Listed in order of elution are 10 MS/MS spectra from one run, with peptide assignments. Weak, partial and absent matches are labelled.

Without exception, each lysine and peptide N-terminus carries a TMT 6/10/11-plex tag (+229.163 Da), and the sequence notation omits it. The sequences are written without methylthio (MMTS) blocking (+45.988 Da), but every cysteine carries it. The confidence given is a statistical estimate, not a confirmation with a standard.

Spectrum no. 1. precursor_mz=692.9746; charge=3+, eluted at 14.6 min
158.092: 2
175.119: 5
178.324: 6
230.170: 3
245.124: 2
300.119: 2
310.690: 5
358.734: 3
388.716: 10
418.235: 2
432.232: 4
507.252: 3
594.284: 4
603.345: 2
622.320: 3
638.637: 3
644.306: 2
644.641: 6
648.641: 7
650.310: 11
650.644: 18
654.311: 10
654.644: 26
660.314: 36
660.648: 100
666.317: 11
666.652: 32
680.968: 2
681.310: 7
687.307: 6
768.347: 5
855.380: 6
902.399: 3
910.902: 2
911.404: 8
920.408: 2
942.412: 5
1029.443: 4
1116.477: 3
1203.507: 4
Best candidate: SFRSS(ph)SSSSSSSSSSASR (0.60) or SFRS(ph)SSSSSSSSSSSASR (0.35)
Ion assignments (best match):
m/z 158.092: y1-NH3
m/z 175.119: y1
m/z 230.170: tag ion
m/z 245.124: y2-NH3
m/z 310.690: b3 2+
m/z 388.716: b5-H3PO4 2+
m/z 432.232: b6-H3PO4 2+
m/z 507.252: y5
m/z 594.284: y6
m/z 603.345: b3-NH3
m/z 660.314: parent-H3PO4 3+
m/z 681.310: y7
m/z 768.347: y8
m/z 855.380: y9
m/z 942.412: y10
m/z 1029.443: y11
m/z 1116.477: y12
m/z 1203.507: y13

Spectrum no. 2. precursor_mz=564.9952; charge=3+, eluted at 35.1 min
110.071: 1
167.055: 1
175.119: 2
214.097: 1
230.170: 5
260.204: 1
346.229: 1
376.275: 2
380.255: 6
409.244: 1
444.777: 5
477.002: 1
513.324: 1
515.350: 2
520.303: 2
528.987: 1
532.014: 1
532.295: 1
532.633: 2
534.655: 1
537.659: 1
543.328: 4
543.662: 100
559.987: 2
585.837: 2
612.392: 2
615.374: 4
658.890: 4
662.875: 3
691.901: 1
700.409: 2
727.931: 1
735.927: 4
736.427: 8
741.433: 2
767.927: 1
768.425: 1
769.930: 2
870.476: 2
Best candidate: M(ox)SLVEEGAVKR (0.90)
Modifications: oxidation on M1
Explained intensity: 73%
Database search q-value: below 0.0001
Ion assignments:
m/z 175.119: y1
m/z 230.170: tag ion
m/z 380.255: y5 2+
m/z 444.777: y6 2+
m/z 513.324: b3-CH4SO
m/z 515.350: y2-NH3
m/z 543.662: parent-CH4SO 3+
m/z 612.392: b4-CH4SO
m/z 615.374: y9 2+
m/z 658.890: y10 2+
m/z 741.433: b5-CH4SO
m/z 870.476: b6-CH4SO

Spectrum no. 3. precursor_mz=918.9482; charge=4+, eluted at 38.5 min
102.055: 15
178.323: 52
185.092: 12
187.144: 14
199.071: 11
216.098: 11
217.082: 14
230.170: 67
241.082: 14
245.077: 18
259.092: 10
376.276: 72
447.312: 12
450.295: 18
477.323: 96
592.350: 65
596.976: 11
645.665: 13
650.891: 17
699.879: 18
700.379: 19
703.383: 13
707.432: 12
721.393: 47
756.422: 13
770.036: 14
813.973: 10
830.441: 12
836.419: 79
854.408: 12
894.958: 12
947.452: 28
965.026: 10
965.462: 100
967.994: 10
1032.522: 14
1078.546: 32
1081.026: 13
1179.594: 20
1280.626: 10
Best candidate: RKSS(ph)SSVQLM(ox)ESSESTNTTIEDEDTK (0.50) or RKS(ph)SSSVQLM(ox)ESSESTNTTIEDEDTK (0.30) or RKSSSS(ph)VQLM(ox)ESSESTNTTIEDEDTK (0.05) or something else (0.15)
Ion assignments (best match):
m/z 102.055: imm. E
m/z 199.071: int(ES-H2O)
m/z 216.098: int(TN)
m/z 217.082: int(ES)
m/z 230.170: tag ion
m/z 245.077: int(ED)
m/z 376.276: y1
m/z 450.295: b4-H3PO4 2+
m/z 477.323: y2
m/z 592.350: y3
m/z 650.891: b8-H3PO4 2+
m/z 699.879: b8 2+
m/z 700.379: b8 2+ iso1
m/z 703.383: y4-H2O
m/z 707.432: b9-H3PO4 2+
m/z 721.393: y4
m/z 756.422: b9 2+
m/z 836.419: y5
m/z 947.452: y6-H2O
m/z 965.462: y6
m/z 1078.546: y7
m/z 1179.594: y8

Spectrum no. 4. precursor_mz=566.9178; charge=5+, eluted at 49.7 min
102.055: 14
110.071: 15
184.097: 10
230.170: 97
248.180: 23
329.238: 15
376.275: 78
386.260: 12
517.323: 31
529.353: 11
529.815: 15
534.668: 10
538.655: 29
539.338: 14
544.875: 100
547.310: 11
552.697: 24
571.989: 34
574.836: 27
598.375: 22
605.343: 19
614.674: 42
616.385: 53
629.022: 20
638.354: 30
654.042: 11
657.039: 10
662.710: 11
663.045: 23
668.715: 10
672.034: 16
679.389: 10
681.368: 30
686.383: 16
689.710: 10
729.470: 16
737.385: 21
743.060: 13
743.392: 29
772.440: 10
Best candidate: VISSIEQKTS(ph)ADGNEKK (0.55) or VISSIEQKT(ph)SADGNEKK (0.35)
Ion assignments (best match):
m/z 102.055: imm. E
m/z 230.170: tag ion
m/z 329.238: b1
m/z 376.275: y1
m/z 517.323: y5 2+
m/z 529.353: b3
m/z 574.836: y6 2+
m/z 598.375: b4-H2O
m/z 616.385: b4
m/z 729.470: b5

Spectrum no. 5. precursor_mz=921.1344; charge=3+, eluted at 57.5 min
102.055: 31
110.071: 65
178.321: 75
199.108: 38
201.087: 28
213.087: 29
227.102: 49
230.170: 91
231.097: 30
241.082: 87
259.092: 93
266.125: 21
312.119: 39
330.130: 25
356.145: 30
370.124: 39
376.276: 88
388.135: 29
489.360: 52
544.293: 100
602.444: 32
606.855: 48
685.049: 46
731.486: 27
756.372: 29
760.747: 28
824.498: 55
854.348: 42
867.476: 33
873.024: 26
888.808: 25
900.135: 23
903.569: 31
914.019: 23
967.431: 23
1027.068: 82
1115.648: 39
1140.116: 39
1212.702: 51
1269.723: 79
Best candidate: GSTS(ph)PDLLM(ox)HQGPPDTAEIIK (0.75) or GST(ph)SPDLLM(ox)HQGPPDTAEIIK (0.15) or GS(ph)TSPDLLM(ox)HQGPPDTAEIIK (0.10)
Ion assignments (best match):
m/z 102.055: imm. E
m/z 110.071: imm. H
m/z 230.170: tag ion
m/z 376.276: y1
m/z 489.360: y2
m/z 544.293: b4-H3PO4
m/z 602.444: y3
m/z 606.855: y9 2+
m/z 731.486: y4
m/z 756.372: b6-H3PO4
m/z 854.348: b6
m/z 903.569: y6
m/z 967.431: b7
m/z 1115.648: y8
m/z 1212.702: y9
m/z 1269.723: y10

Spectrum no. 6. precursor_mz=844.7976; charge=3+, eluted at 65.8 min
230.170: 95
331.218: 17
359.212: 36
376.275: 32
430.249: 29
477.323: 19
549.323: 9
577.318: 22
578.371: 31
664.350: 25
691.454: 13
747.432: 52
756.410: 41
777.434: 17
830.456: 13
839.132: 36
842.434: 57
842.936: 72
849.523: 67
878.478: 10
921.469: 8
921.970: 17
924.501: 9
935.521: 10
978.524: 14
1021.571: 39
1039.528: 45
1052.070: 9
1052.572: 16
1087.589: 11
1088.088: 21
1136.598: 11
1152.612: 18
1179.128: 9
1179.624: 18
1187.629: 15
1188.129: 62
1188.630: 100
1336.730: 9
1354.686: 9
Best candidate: EAFSLFDKDGDGTITTK (0.99)
Modifications: only the fixed ones
Explained intensity: 73%
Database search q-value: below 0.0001
Ion assignments:
m/z 230.170: tag ion
m/z 331.218: a1
m/z 359.212: b1
m/z 376.275: y1
m/z 430.249: b2
m/z 477.323: y2
m/z 549.323: a3
m/z 577.318: b3
m/z 578.371: y3
m/z 664.350: b4
m/z 691.454: y4
m/z 747.432: y10 2+
m/z 756.410: b9 2+
m/z 777.434: b5
m/z 842.434: b11 2+
m/z 842.936: b11 2+ iso1
m/z 849.523: y6
m/z 878.478: y12 2+
m/z 921.469: b13 2+
m/z 921.970: b13 2+ iso1
m/z 924.501: b6
m/z 1021.571: y8
m/z 1039.528: b7
m/z 1052.070: y15 2+
m/z 1052.572: y15 2+ iso1
m/z 1087.589: y16 2+
m/z 1088.088: y16 2+ iso1
m/z 1136.598: y9

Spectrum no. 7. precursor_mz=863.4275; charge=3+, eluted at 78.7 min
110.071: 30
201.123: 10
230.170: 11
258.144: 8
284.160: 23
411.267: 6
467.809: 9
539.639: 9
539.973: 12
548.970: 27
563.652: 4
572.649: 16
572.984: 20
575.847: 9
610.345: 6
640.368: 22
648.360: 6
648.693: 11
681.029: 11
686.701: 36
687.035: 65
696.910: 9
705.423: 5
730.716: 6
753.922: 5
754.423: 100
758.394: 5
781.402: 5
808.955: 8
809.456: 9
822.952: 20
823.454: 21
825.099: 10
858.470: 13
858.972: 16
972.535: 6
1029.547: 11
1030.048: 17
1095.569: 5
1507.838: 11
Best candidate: YKAISEELDHALNDMTS(ph)I (0.65) or YKAISEELDHALNDMT(ph)SI (0.30)
Ion assignments (best match):
m/z 110.071: imm. H
m/z 201.123: y2-H3PO4
m/z 230.170: tag ion
m/z 411.267: b3 2+
m/z 467.809: b4 2+
m/z 575.847: b6 2+
m/z 640.368: b7 2+
m/z 696.910: b8 2+
m/z 754.423: b9 2+
m/z 822.952: b10 2+
m/z 823.454: b10 2+ iso1
m/z 858.470: b11 2+
m/z 858.972: b11 2+ iso1
m/z 1029.547: b14 2+
m/z 1030.048: b14 2+ iso1
m/z 1507.838: b9

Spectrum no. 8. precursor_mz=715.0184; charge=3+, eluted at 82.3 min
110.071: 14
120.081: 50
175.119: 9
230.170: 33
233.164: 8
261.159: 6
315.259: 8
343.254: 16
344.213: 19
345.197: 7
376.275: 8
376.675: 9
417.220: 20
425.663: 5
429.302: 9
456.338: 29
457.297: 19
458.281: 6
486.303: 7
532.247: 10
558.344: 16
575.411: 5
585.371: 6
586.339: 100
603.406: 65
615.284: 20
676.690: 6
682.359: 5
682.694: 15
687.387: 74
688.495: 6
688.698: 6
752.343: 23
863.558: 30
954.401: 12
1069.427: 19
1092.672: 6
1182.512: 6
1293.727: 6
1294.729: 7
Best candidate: ILFIFIDSDHT(ph)DNQR (0.99)
Modifications: phosphorylation on T11
Explained intensity: 57%
Ion assignments:
m/z 110.071: imm. H
m/z 120.081: imm. F
m/z 175.119: y1
m/z 230.170: tag ion
m/z 233.164: int(LF-CO)
m/z 261.159: int(LF)
m/z 315.259: a1
m/z 343.254: b1
m/z 376.675: y6-H3PO4 2+
m/z 417.220: y3
m/z 425.663: y6 2+
m/z 456.338: b2
m/z 532.247: y4
m/z 575.411: a3
m/z 603.406: b3
m/z 615.284: y5-H3PO4
m/z 682.359: parent-H3PO4 3+
m/z 752.343: y6-H3PO4
m/z 863.558: b5
m/z 954.401: y8-H3PO4
m/z 1069.427: y9-H3PO4
m/z 1182.512: y10-H3PO4
m/z 1293.727: b9
m/z 1294.729: b9 iso1

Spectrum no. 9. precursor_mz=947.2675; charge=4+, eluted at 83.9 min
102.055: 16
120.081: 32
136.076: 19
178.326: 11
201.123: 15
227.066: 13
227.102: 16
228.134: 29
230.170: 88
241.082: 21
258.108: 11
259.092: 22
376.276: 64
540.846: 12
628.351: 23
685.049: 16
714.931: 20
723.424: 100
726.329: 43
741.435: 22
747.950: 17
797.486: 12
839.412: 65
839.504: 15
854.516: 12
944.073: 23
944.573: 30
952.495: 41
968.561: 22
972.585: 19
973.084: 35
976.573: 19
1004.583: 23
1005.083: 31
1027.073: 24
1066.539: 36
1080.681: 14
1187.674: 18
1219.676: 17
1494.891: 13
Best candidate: SIT(ph)DIINIGIGGSDLGPLM(ox)VTEALKPYSK (0.65) or S(ph)ITDIINIGIGGSDLGPLM(ox)VTEALKPYSK (0.25)
Ion assignments (best match):
m/z 102.055: imm. E
m/z 136.076: imm. Y
m/z 201.123: int(VT)
m/z 228.134: int(IN)
m/z 230.170: tag ion
m/z 376.276: y1
m/z 540.846: y5 2+
m/z 628.351: b4-H3PO4
m/z 723.424: y4
m/z 726.329: b4
m/z 741.435: b5-H3PO4
m/z 747.950: y9 2+
m/z 797.486: y10 2+
m/z 839.412: b5
m/z 854.516: b6-H3PO4
m/z 952.495: b6
m/z 968.561: b7-H3PO4
m/z 972.585: y14-CH4SO 2+
m/z 973.084: y14-CH4SO 2+ iso1
m/z 1004.583: y14 2+
m/z 1005.083: y14 2+ iso1
m/z 1066.539: b7
m/z 1080.681: y5
m/z 1494.891: y9

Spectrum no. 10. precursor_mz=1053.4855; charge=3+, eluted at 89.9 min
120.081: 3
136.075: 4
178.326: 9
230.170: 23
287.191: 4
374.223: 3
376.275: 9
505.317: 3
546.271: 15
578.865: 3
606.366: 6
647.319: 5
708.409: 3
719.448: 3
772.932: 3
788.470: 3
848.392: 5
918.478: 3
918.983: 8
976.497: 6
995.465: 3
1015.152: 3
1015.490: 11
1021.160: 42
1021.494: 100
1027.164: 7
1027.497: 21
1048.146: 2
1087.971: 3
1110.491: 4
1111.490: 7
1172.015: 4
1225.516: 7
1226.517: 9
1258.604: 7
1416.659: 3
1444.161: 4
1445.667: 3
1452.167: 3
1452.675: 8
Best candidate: GSGDTSNFDDYEEEEIRVS(ph)ITEK (0.98)
Modifications: phosphorylation on S19
Explained intensity: 31%
Ion assignments:
m/z 120.081: imm. F
m/z 136.075: imm. Y
m/z 230.170: tag ion
m/z 287.191: b1
m/z 374.223: b2
m/z 376.275: y1
m/z 505.317: y2
m/z 546.271: b4
m/z 578.865: y8-H3PO4 2+
m/z 606.366: y3
m/z 647.319: b5
m/z 719.448: y4
m/z 788.470: y5-H3PO4
m/z 848.392: b7
m/z 918.478: y13-H3PO4 2+
m/z 995.465: b8
m/z 1110.491: b9
m/z 1225.516: b10
m/z 1226.517: b10 iso1

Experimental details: Sample from Mus musculus. Experimental condition: strain: C57BL/6J; material: quadriceps muscle; extract: TiO2 phosphopeptide enrichment (acetyl-lysine flow-through); sex: female; mixed groups: young, aged, aged + Corylin, pooled reference. Peptides were generated by digestion with trypsin. Note that the instrument was Orbitrap Fusion Lumos.